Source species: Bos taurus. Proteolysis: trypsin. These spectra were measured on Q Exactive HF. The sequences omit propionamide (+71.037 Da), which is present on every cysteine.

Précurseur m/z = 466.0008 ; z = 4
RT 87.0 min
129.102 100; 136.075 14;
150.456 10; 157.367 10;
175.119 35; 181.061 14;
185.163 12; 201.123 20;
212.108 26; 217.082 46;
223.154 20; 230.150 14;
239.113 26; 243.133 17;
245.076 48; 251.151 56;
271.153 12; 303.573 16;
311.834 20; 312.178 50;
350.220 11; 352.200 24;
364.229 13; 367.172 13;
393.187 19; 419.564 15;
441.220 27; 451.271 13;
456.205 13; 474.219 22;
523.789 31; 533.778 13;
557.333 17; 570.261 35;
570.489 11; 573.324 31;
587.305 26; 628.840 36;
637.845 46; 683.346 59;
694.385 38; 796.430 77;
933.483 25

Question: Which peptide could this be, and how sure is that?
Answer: TKDELEVIHLIEEHR
Confidence: 99%

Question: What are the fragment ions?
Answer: y1 (175.119), y2 (312.178), y3 (441.220), y4 (570.261), y5 (683.346), y6 (796.430), y7 (933.483), y7+++ (311.834), y8++ (523.789), y9++ (573.324), y10++ (637.845), y11++ (694.385), b2 (230.150), b4 (474.219), b5 (587.305), y3-H2O++ (212.108), y10-H2O++ (628.840), b4-H2O (456.205), int. DE-CO (217.082), int. IH-CO (223.154), int. EL (243.133), int. DE (245.076), int. IH (251.151), int. VIH (350.220)

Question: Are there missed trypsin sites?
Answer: 1 found, after K2.

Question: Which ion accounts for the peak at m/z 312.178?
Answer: The peak at m/z 312.178 comes from y2, that is, the last 2 residues (HR), charge 1+.